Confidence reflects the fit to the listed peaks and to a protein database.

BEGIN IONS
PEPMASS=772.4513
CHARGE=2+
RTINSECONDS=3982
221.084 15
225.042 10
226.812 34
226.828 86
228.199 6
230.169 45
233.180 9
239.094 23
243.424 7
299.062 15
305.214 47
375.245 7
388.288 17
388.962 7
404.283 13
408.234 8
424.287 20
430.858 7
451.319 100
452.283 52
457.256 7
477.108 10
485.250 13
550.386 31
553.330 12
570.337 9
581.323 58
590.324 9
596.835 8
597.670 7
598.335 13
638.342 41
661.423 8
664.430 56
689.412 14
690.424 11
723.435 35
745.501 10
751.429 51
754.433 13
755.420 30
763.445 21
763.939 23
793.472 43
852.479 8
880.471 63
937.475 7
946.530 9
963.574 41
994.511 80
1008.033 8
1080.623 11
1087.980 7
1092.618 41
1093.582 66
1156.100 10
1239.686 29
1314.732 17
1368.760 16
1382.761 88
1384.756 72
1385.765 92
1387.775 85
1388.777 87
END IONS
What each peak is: y1 at 451.319; y2 at 550.386; y3 at 664.430; y4 at 793.472; y6 at 963.574; y7 at 1092.618; b1 at 452.283; b2 at 581.323; b3 at 638.342; b4 at 751.429; b5 at 880.471; b6 at 994.511; b7 at 1093.582; a1 at 424.287; a2 at 553.330; a4 at 723.435; a5 at 852.479; p-H2O^2+ at 763.445; p-NH3^2+ at 763.939; tag ion at 305.214
Peptide call: (tmtpro)-FEGIENVK(tmtpro) (confidence 99%)
Mods: a TMTpro tag on the N-terminus and a TMTpro tag on K8
Cleavages seen: 7 of 7
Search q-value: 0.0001
Species: Bdellovibrio bacteriovorus
Precursor neutral mass: 1542.888 Da

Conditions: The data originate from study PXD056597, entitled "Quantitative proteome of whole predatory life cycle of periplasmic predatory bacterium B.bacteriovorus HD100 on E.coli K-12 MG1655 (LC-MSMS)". Species of origin: Bdellovibrio bacteriovorus HD100. Recorded for this sample: strain: HD100 and K-12 MG1655; material: cell pellet; genotype: wild type; medium: Ca/HEPES buffer. Protease for the digest: trypsin. What were the spectra measured on? Orbitrap Fusion Lumos.